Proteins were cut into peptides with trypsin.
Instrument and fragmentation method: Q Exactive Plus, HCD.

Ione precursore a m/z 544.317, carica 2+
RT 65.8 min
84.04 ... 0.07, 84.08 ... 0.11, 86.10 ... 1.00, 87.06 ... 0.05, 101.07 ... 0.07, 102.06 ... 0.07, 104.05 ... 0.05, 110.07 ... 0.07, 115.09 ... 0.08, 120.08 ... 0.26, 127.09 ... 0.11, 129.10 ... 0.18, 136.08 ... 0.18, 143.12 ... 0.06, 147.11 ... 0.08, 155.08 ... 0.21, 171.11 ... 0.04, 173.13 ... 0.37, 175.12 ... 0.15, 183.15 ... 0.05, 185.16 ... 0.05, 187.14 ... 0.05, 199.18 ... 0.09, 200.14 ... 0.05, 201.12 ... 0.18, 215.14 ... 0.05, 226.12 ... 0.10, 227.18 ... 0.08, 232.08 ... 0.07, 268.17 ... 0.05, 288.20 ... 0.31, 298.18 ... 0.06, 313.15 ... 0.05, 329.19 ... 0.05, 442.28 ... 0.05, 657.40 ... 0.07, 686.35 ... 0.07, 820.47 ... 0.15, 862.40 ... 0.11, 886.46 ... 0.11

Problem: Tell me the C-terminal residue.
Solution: R, that is, arginine.

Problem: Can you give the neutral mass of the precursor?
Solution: In daltons, 1086.619, from (m/z − 1.00728) × 2.

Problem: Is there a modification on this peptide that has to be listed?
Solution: None to report.

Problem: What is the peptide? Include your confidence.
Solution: GPIYQQLLR
Confidence in the match: highly likely, 85%
Other candidates: GPLYQQLLR, less likely, 15%
The sequence fits with Ile and with Leu.

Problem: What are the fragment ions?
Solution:
Imm-Q-NH3 84.04
Imm-L/I 86.10
Imm-Q 101.07
a2 127.09
Imm-Y 136.08
b2 155.08
y1 175.12
internal LL-CO 199.18
internal LL 227.18
b3 268.17
y2 288.20
y5 657.40
y6 820.47

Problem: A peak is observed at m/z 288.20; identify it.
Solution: mz=288.20; ion=y2; description=the last 2 residues (LR), charge 1+

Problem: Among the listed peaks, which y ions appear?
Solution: y1, y2, y5 and y6.

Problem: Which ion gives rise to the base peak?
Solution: The signal at m/z 86.10 is annotated Imm-L/I: the immonium ion of leucine or isoleucine.